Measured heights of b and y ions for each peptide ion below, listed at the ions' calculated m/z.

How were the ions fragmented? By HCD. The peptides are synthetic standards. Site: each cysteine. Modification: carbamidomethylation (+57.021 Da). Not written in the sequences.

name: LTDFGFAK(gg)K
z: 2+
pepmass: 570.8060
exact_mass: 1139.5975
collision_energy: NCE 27
data:
  147.113: 0.06  # y1
  215.139: 0.38  # b2
  330.166: 0.24  # b3
  389.251: 0.11  # y2
  406.227: 0.06  # y6(2+)
  460.288: 0.18  # y3
  463.740: 0.05  # y7(2+)
  477.234: 0.04  # b4
  514.264: 0.17  # y8(2+)
  534.256: 0.04  # b5
  607.356: 0.18  # y4
  664.378: 0.67  # y5
  681.324: 0.02  # b6
  752.361: 0.02  # b7
  811.446: 0.43  # y6
  926.473: 1.00  # y7
  994.499: 0.04  # b8
  1027.521: 0.35  # y8

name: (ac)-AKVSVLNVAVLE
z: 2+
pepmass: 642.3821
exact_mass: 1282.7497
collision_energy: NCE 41
data:
  148.060: 0.64  # y1
  242.150: 0.11  # b2
  261.145: 1.00  # y2
  320.705: 0.07  # b6(2+)
  341.218: 0.28  # b3
  360.213: 0.02  # y3
  377.727: 0.15  # b7(2+)
  427.261: 0.14  # b8(2+)
  428.250: 0.15  # b4
  512.313: 0.03  # b10(2+)
  527.319: 0.24  # b5
  640.403: 0.21  # b6
  754.446: 0.56  # b7
  853.514: 0.13  # b8
  924.551: 0.10  # b9
  1023.620: 0.02  # b10

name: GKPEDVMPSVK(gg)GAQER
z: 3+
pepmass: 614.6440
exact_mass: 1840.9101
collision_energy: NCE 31
data:
  175.119: 0.07  # y1
  186.124: 0.35  # b2
  304.162: 0.04  # y2
  401.712: 0.23  # y6(2+)
  432.220: 0.08  # y3
  451.246: 0.14  # y7(2+)
  494.762: 0.03  # y8(2+)
  503.257: 0.10  # y4
  543.289: 0.42  # y9(2+)
  560.279: 1.00  # y5
  608.809: 0.07  # y10(2+)
  626.314: 0.13  # b6
  715.856: 0.04  # y12(2+)
  757.355: 0.24  # b7
  780.378: 0.04  # y13(2+)
  802.417: 0.47  # y6
  828.904: 0.35  # y14(2+)
  901.485: 0.14  # y7
  941.440: 0.11  # b9
  988.517: 0.10  # y8
  1040.508: 0.09  # b10
  1085.570: 0.66  # y9
  1216.610: 0.10  # y10

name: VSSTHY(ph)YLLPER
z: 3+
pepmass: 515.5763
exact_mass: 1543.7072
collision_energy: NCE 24
data:
  175.119: 0.03  # y1
  187.108: 0.09  # b2
  201.111: 0.08  # y3(2+)
  257.653: 0.04  # y4(2+)
  401.214: 0.51  # y3
  459.673: 0.04  # b7(2+)
  514.298: 0.15  # y4
  516.215: 0.03  # b8(2+)
  572.757: 0.03  # b9(2+)
  585.771: 0.05  # y8(2+)
  627.382: 0.05  # y5
  636.295: 0.03  # y9(2+)
  679.811: 0.57  # y10(2+)
  723.327: 1.00  # y11(2+)
  790.446: 0.02  # y6
  918.339: 0.06  # b7
  1031.423: 0.19  # b8
  1033.475: 0.03  # y7
  1144.507: 0.03  # b9

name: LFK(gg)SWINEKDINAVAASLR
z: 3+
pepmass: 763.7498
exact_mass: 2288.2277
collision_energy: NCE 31
data:
  175.119: 0.08  # y1
  261.160: 0.16  # b2
  288.203: 0.04  # y2
  375.235: 0.08  # y3
  446.272: 0.24  # y4
  503.298: 0.52  # b3
  517.309: 0.63  # y5
  579.336: 0.13  # y11(2+)
  590.330: 0.10  # b4
  616.378: 0.43  # y6
  643.857: 0.08  # y12(2+)
  687.415: 0.38  # y7
  688.354: 0.14  # b10(2+)
  700.878: 0.38  # y13(2+)
  744.896: 0.07  # b11(2+)
  757.420: 0.39  # y14(2+)
  776.409: 0.09  # b5
  801.458: 0.66  # y8
  801.917: 0.03  # b12(2+)
  837.436: 0.08  # b13(2+)
  850.460: 0.35  # y15(2+)
  889.493: 0.10  # b6
  893.976: 1.00  # y16(2+)
  914.542: 0.26  # y9
  958.007: 0.03  # b16(2+)
  1001.523: 0.03  # b17(2+)
  1003.536: 0.03  # b7
  1015.045: 0.59  # y17(2+)
  1029.569: 0.35  # y10
  1088.579: 0.12  # y18(2+)
  1132.579: 0.04  # b8
  1157.664: 0.11  # y11
  1286.706: 0.04  # y12
  1400.749: 0.09  # y13

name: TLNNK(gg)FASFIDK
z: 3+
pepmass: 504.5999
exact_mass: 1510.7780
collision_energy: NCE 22
data:
  147.113: 0.05  # y1
  215.139: 0.28  # b2
  261.650: 0.01  # y4(2+)
  262.140: 0.06  # y2
  305.166: 0.05  # y5(2+)
  329.182: 0.05  # b3
  340.684: 0.03  # y6(2+)
  343.185: 0.14  # b5(2+)
  375.224: 0.09  # y3
  414.219: 0.05  # y7(2+)
  416.719: 0.12  # b6(2+)
  443.225: 0.09  # b4
  452.238: 0.13  # b7(2+)
  495.754: 0.04  # b8(2+)
  522.292: 0.14  # y4
  535.287: 0.05  # y8(2+)
  569.288: 0.01  # b9(2+)
  592.309: 0.11  # y9(2+)
  609.324: 0.64  # y5
  625.830: 0.01  # b10(2+)
  649.330: 1.00  # y10(2+)
  680.361: 0.70  # y6
  685.363: 0.11  # b5
  705.872: 0.11  # y11(2+)
  827.430: 0.32  # y7
  832.431: 0.05  # b6
  903.468: 0.03  # b7
  990.500: 0.01  # b8

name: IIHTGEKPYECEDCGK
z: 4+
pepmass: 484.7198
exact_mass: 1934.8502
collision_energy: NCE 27
data:
  147.113: 0.06  # y1
  204.134: 0.11  # y2
  227.175: 0.02  # b2
  240.100: 0.01  # y4(2+)
  364.165: 0.35  # y3
  364.234: 0.12  # b3
  384.636: 0.10  # y6(2+)
  390.205: 0.06  # b10(3+)
  443.548: 0.05  # b11(3+)
  465.282: 0.02  # b4
  479.192: 0.57  # y4
  520.282: 0.08  # b9(2+)
  570.568: 0.36  # y14(3+)
  579.216: 0.04  # y9(2+)
  584.803: 0.36  # b10(2+)
  608.263: 1.00  # y15(3+)
  643.263: 0.04  # y10(2+)
  651.346: 0.08  # b6
  664.819: 0.27  # b11(2+)
  729.340: 0.05  # b12(2+)
  736.295: 0.11  # y12(2+)
  768.265: 0.17  # y6
  786.819: 0.36  # y13(2+)
  897.308: 0.03  # y7
  1157.424: 0.05  # y9